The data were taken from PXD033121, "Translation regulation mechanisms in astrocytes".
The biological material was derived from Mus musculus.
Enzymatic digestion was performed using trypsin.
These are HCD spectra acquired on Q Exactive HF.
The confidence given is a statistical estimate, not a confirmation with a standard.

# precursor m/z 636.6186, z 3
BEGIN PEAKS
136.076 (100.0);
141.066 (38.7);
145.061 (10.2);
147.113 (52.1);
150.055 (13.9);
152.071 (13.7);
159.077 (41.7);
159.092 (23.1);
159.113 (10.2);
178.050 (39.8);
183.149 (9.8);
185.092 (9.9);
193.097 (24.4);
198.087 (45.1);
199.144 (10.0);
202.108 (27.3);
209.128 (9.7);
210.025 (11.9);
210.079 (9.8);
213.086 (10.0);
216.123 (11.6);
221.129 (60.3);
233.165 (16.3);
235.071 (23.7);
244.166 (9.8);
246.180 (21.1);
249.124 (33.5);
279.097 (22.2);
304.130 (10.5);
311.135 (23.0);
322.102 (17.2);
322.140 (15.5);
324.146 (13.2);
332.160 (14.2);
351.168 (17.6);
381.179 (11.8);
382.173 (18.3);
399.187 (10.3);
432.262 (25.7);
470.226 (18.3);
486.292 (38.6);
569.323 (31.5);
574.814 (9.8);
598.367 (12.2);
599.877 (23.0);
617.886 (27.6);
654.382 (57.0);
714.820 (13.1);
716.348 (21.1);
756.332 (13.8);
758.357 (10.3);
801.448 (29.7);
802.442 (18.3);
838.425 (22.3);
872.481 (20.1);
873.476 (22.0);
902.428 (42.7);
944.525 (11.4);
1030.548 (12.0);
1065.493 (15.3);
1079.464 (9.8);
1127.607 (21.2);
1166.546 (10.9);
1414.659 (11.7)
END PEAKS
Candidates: {"ASGYTFTDYWM(ox)HWVK": "98%"}
Molecular formula: C91H118N20O24S | Theoretical neutral mass: 1906.8349 Da | Precursor error: -0.5 ppm | Share of listed intensity explained: 36% | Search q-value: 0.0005 | Protein match: Anti-CD30 moab Ki-4 scFv (A2IXM7) | Taxon: Mus musculus | Precursor neutral mass: 1906.834 Da | Order not fixed by the main ion series: A1-S2, G3-T5, F6-D8
Peak identities: {"136.076": "imm(Y)", "141.066": "b2-H2O", "147.113": "y1", "159.077": "b2", "159.092": "imm(W)", "198.087": "b3-H2O", "246.180": "y2", "304.130": "internal-GYT-H2O", "322.140": "internal-GYT", "432.262": "y3", "569.323": "y4", "714.820": "y10^2+", "716.348": "y5", "756.332": "y11-H2O^2+", "902.428": "y6", "1065.493": "y7"}